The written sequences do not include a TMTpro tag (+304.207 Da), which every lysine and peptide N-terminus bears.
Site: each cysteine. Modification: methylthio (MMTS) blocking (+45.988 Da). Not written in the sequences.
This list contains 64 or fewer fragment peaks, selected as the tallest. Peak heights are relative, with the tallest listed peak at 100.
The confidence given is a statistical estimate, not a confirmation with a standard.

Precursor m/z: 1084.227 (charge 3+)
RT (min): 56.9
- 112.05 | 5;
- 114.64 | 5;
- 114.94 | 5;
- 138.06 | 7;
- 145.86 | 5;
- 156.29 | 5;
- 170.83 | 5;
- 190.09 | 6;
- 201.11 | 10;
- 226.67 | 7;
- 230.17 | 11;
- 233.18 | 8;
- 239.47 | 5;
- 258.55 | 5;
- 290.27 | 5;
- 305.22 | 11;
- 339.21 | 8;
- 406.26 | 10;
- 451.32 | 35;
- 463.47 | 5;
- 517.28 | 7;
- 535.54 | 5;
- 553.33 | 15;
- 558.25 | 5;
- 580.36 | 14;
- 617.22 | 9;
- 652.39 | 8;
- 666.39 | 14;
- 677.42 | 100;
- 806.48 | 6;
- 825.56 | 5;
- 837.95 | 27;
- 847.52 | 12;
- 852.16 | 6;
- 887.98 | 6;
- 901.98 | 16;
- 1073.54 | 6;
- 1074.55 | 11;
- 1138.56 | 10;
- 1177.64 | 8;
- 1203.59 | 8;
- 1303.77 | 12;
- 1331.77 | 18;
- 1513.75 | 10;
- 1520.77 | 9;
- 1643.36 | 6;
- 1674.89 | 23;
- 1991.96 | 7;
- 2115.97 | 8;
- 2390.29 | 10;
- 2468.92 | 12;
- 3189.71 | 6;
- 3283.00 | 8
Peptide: TFPRPVTVEPMDQLDDEEGLPEK - near certain, 99%
PTMs: only the fixed ones | Elemental formula: C131[13C]14H230N30[15N]4O47S | Monoisotopic mass: 3249.6724 Da | From protein: Non-POU domain-containing octamer-binding protein (NONO, Q15233) | Measured neutral mass: 3249.659 Da | Termini: one end was not made by the enzyme | Order not shown by the fragments: P3-R4, P5-E9, P10-D12, L14-D16, G19-L20
Fragment ions:
* 305.22 = tag ion
* 339.21 = y(3)(2+)
* 406.26 = b(1)
* 451.32 = y(1)
* 553.33 = b(2)
* 580.36 = y(2)
* 666.39 = b(9)(2+)
* 677.42 = y(3)
* 806.48 = b(4)
* 837.95 = b(12)(2+)
* 847.52 = y(5)
* 901.98 = b(13)(2+)
* 1073.54 = b(16)(2+)
* 1303.77 = a(9)
* 1331.77 = b(9)
* 1674.89 = b(12)

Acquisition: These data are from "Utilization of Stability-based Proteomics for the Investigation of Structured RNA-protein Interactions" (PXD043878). Source species: Homo sapiens. Experimental condition: strain: LNCaP; material: nuclear lysate. The protein sample was treated with trypsin for digestion. Acquisition: HCD on Orbitrap Exploris 480.